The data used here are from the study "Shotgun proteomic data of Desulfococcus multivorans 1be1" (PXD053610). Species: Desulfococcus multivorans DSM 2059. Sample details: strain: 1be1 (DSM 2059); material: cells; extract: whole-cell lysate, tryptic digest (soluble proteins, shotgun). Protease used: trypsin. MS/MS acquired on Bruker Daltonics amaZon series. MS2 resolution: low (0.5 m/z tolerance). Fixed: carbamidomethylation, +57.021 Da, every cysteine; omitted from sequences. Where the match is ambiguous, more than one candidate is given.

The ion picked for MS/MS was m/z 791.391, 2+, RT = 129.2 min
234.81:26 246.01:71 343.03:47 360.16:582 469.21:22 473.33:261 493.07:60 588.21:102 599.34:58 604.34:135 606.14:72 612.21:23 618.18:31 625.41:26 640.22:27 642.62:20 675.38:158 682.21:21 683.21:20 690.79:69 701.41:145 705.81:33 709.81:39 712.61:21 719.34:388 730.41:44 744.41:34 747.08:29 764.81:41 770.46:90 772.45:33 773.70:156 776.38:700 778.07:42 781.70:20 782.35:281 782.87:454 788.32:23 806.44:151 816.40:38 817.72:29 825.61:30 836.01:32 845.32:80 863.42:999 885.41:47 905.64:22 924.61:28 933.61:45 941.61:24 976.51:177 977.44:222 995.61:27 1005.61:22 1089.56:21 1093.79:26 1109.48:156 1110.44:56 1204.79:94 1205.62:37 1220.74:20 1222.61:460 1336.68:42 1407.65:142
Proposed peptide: TMEMLLSGDMINAR [almost certain]
Modified residues: none
Chemical formula: C64H112N18O22S3
Calculated mass: 1580.7361 Da
Cleavages seen: 11 of 13
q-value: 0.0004
Species: Desulfococcus multivorans
Interpreted peaks: 360.16 -> y3, 473.33 -> y4, 493.07 -> b4, 588.21 -> b5-H2O, 604.34 -> y5, 606.14 -> b5, 675.38 -> y12++, 701.41 -> b6-H2O or y6-H2O, 719.34 -> y6 or b6, 776.38 -> y7, 782.87 -> prec-H2O++, 788.32 -> b7-H2O, 806.44 -> b7, 845.32 -> b8-H2O or y8-H2O, 863.42 -> y8, 976.51 -> y9, 1089.56 -> y10, 1109.48 -> b10, 1110.44 -> b10 iso1, 1220.74 -> y11, 1222.61 -> b11, 1336.68 -> b12, 1407.65 -> b13